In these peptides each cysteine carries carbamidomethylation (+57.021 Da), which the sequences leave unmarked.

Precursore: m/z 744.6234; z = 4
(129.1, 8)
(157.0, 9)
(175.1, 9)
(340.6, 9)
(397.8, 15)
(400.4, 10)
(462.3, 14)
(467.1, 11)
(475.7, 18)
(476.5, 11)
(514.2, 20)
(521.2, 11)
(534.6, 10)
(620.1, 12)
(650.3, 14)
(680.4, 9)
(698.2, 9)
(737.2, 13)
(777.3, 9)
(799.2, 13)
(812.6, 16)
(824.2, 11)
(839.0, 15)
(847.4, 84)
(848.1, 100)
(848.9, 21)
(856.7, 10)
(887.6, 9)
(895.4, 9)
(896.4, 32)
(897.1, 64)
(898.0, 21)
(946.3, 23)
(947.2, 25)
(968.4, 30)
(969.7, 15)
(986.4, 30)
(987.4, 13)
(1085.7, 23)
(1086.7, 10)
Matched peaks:
y1 +R: 175.1
y4 +STV: 462.3
y6 +ST: 650.3
y7 +S: 737.2
y8 +S: 824.2
y9 +A: 895.4
y15^2+: 848.1
y16^2+ +P: 896.4
b4: 400.4
b5 +N: 514.2
b7 +PS: 698.2
b10 +NSS: 986.4
b11 +V: 1085.7
y1-H2O: 157.0
b7-H2O: 680.4
b10-H2O: 968.4
b24^3+ or y15-H2O^2+: 839.0
y17^2+ or y18-H3PO4^2+: 946.3
b10 isotope: 987.4
b11 isotope: 1086.7
Putative peptide: KGTINPSNSSVVPVRVS(+79.97)YDASSSTSTVR (90%); alternatively KGTINPSNSSVVPVRVSYDAS(+79.97)SSTSTVR (5%)
Too few site-determining ions to place the modification firmly.
Mods: phosphorylation on S17 | Elemental formula: C121H204N37O48P | Error: +8.3 ppm | Bond coverage: 13 of 27 | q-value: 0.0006 | Source protein: Serine/threonine-protein kinase YPK1 (YPK1, P12688) | Position in protein: 55-82

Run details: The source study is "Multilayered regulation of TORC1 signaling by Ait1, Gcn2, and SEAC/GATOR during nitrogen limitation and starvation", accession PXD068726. The material is from Saccharomyces cerevisiae. Cleaved with trypsin. Analysis was carried out on Orbitrap Fusion Lumos. Low-resolution MS/MS; allow 0.5 m/z on fragment masses.